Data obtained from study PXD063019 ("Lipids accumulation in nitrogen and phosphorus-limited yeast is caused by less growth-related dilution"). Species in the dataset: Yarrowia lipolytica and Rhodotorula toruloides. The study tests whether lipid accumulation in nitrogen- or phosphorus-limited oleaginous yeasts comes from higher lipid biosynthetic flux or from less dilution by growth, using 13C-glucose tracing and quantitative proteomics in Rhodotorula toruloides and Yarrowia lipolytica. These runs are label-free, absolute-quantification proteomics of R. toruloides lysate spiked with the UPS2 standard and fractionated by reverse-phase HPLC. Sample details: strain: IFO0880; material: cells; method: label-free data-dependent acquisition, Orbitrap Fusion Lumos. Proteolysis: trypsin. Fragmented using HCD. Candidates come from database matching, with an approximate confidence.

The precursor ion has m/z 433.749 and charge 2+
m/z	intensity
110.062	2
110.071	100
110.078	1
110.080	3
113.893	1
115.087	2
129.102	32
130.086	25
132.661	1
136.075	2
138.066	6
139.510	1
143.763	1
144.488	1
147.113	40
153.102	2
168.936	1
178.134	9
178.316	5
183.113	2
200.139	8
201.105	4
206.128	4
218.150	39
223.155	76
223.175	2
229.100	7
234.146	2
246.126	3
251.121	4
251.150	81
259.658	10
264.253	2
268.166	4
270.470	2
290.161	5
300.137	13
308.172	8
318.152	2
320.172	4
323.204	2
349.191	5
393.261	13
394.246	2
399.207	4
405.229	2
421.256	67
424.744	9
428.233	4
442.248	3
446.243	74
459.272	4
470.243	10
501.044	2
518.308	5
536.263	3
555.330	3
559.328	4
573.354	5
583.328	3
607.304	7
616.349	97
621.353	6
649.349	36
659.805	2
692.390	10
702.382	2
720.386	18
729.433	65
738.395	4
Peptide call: HLGLPMAK (99%)
Mods: none
Molecular formula: C39H67N11O9S
Calculated mass: 865.4844 Da
Matched intensity: 88%
Bond coverage: 7 of 7
Ion assignments: 110.07 imm H, 616.35 y6, 251.15 b2, 223.16 a2, 446.24 y4, 421.26 b4, 729.43 y7, 147.11 y1, 218.15 y2, 649.35 b6, 129.10 y1-H2O, 130.09 y1-NH3, 720.39 b7, 300.14 internal PMA, 393.26 a4, 692.39 a7, 259.66 b5++, 424.74 p-H2O++, 308.17 b3, 200.14 y2-H2O, 229.10 internal PM, 621.35 a6, 518.31 b5, 349.19 y3, 290.16 b3-H2O, 559.33 y5, 268.17 internal GLP, 201.11 internal PM-CO, 428.23 y4-H2O, 399.21 internal GLPM, 702.38 b7-H2O